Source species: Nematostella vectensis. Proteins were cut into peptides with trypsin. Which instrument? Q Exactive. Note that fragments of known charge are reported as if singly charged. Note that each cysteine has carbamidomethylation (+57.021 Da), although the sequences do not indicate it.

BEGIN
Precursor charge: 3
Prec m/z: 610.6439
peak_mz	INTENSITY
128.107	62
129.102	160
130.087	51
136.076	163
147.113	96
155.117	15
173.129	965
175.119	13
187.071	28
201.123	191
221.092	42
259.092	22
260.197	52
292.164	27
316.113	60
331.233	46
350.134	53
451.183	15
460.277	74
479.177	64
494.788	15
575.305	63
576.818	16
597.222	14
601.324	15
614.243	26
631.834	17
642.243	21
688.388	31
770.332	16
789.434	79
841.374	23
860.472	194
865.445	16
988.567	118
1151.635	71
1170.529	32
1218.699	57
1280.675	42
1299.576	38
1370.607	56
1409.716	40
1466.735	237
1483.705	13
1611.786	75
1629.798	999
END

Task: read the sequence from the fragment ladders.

Precursor m/z 610.6439 at 3+ works out to 1828.910 Da neutral mass.

y series read C-terminus first; origin at water plus a proton (19.018):
y1 147.113: +128.095 = K
y2 260.197: +113.084 = L/I
y3 331.233: +71.036 = A
y4 460.277: +129.044 = E
y5 575.305: +115.028 = D
y6 688.388: +113.083 = L/I
y7 789.434: +101.046 = T
y8 860.472: +71.038 = A
y9 988.567: +128.095 = K
y10 1151.635: +163.068 = Y
y11 1280.675: +129.040 = E
y12 1409.716: +129.041 = E
y13 1466.735: +57.019 = G
y14 1629.798: +163.063 = Y
MH+ exceeds the last y ion by 200.12, corresponding to maybe L/I + S, or T + V; order not shown

The steps fix <gap 200.12>YGEEYKATLDEALK, where a mass stands for residues that they leave open. L = Leu or Ile.

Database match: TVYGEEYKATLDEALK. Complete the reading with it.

200.12: TV, 200.116 by calculation
Peptide mass: 1828.909 Da (calculated).

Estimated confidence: near certain
Explained peaks: y1 = 147.113; y2 = 260.197; y3 = 331.233; y4 = 460.277; y5 = 575.305; y6 = 688.388; y7 = 789.434; y8 = 860.472; y9 = 988.567; y9^2+ = 494.788; y10 = 1151.635; y11 = 1280.675; y12 = 1409.716; y13 = 1466.735; y14 = 1629.798; b2 = 201.123; y1-18 = 129.102; y1-17 = 130.087; y11-18^2+ = 631.834; y14-18 = 1611.786; a2 = 173.129; internal GE = 187.071; internal YG = 221.092; internal EE = 259.092; internal YK = 292.164; internal GEE = 316.113; internal YGE = 350.134; internal YGEE = 479.177; Imm-Y = 136.076